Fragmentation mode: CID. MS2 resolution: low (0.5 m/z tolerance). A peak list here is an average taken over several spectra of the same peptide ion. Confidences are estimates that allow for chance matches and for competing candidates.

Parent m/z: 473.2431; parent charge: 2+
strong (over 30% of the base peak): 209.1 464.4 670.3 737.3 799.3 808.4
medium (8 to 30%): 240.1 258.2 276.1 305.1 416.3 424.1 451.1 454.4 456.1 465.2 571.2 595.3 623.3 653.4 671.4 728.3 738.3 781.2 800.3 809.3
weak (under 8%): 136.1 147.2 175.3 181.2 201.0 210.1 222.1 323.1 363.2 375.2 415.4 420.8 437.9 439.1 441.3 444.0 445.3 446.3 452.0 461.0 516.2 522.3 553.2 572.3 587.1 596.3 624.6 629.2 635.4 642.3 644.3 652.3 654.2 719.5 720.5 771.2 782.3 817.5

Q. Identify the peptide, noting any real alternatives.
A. HANTFVEK, 0.99

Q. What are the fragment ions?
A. y1 = 147.2, b2 = 209.1, y2 = 276.1, b3-H2O = 305.1, b3 = 323.1, y3 = 375.2, b4 = 424.1, precursor-H2O 2+ = 464.4, y4 = 522.3, b5-H2O = 553.2, b5 = 571.2, b5 isotope = 572.3, y5 = 623.3, a6 = 642.3, b6-H2O = 652.3, b6 = 670.3, b6 isotope = 671.4, y6 = 737.3, y6 isotope = 738.3, b7 = 799.3, b7 isotope = 800.3, y7 = 808.4, y7 isotope = 809.3

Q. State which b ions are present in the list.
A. b2, b3, b4, b5, b6 and b7.

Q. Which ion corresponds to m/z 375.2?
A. The signal at m/z 375.2 corresponds to y3, namely the last 3 residues (VEK), charge 1+.

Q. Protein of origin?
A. U3 small nucleolar RNA-associated protein 22 (utp22, O94676), residues 82 to 89.

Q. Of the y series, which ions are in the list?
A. y1, y2, y3, y4, y5, y6 and y7.